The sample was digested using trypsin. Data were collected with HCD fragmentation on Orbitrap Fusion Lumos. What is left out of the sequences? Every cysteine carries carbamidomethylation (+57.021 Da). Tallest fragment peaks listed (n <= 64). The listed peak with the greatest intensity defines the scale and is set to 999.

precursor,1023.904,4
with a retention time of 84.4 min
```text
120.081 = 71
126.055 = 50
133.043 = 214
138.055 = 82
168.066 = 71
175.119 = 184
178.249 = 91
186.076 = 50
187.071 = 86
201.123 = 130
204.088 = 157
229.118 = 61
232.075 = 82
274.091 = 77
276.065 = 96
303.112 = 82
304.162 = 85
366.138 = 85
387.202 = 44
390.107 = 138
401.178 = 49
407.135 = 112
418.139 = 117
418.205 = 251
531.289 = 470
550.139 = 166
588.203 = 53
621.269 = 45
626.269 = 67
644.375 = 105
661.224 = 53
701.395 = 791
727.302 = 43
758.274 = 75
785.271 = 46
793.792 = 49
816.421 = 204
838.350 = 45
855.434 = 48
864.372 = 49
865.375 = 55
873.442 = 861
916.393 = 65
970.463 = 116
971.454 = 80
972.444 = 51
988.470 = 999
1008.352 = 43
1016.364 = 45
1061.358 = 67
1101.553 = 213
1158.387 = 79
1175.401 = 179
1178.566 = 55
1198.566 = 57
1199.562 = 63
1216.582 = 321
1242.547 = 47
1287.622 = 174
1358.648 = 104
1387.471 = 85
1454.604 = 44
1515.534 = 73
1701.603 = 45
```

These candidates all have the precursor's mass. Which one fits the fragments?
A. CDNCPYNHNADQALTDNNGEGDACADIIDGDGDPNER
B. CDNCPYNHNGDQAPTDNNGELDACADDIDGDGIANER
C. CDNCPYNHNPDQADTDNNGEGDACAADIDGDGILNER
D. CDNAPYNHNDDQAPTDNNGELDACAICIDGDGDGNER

CDNCPYNHNPDQADTDNNGEGDACAADIDGDGILNER, labeled C. Count the b and y ions that match: 9 for A, 9 for B, 25 for C and 7 for D.

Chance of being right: 99%
Peaks accounted for: 175.119 y1, 304.162 y2, 418.205 y3, 531.289 y4, 644.375 y5, 701.395 y6, 816.421 y7, 873.442 y8, 988.470 y9, 1101.553 y10, 1216.582 y11, 1287.622 y12, 1358.648 y13, 276.065 b2, 390.107 b3, 550.139 b4, 1061.358 b8, 1175.401 b9, 588.203 b9²⁺, 1387.471 b11, 1515.534 b12, 758.274 b12²⁺, 793.792 b13²⁺, 1701.603 b14, 1016.364 b17²⁺, 401.178 y3-NH3, 855.434 y8-H2O, 970.463 y9-H2O, 1198.566 y11-H2O, 1199.562 y11-NH3, 785.271 b13-NH3²⁺, 133.043 a1, 187.071 int AD, 201.123 int DI-CO, 229.118 int DI, 232.075 int AC, 303.112 int ACA, 418.139 int DACA, 626.269 int PYNHN